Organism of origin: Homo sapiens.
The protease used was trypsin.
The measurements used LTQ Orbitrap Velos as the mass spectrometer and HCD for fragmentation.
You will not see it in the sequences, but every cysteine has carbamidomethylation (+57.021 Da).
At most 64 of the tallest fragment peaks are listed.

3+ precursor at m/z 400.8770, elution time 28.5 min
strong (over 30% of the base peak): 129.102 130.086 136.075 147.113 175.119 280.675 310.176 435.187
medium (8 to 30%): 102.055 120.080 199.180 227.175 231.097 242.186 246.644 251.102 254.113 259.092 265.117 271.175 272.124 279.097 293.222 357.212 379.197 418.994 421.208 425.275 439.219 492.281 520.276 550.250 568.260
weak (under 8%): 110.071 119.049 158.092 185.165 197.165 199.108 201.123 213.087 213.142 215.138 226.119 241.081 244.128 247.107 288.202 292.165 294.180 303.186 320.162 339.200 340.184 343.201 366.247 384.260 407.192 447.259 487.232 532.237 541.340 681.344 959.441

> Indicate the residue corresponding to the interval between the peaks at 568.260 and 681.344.
Gap of 113.084 observed, consistent with residue mass 113.084 for leucine or isoleucine (L/I).

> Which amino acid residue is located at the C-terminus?
The residue is lysine (K).

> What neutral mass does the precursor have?
1199.609 Da, calculated as (m/z − 1.00728) × 3.

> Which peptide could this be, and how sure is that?
LKDYLEEYK
Confidence: 0.99
Other possibilities: n/a

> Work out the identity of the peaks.
147.11 -> y1 | 310.18 -> y2 | 439.22 -> y3 | 568.26 -> y4 | 681.34 -> y5 | 959.44 -> y7 | 242.19 -> b2 | 357.21 -> b3 | 520.28 -> b4 | 129.10 -> y1-H2O | 130.09 -> y1-NH3 | 292.17 -> y2-H2O | 421.21 -> y3-H2O | 550.25 -> y4-H2O | 339.20 -> b3-H2O | 340.18 -> b3-NH3 | 492.28 -> a4 | 231.10 -> EE-CO internal | 241.08 -> EE-H2O internal | 244.13 -> KD internal | 251.10 -> DY-CO internal | 259.09 -> EE internal | 279.10 -> DY internal | 407.19 -> KDY internal | 102.06 -> imm E | 136.08 -> imm Y

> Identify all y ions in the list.
y1, y2, y3, y4, y5 and y7.

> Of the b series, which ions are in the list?
b2, b3 and b4.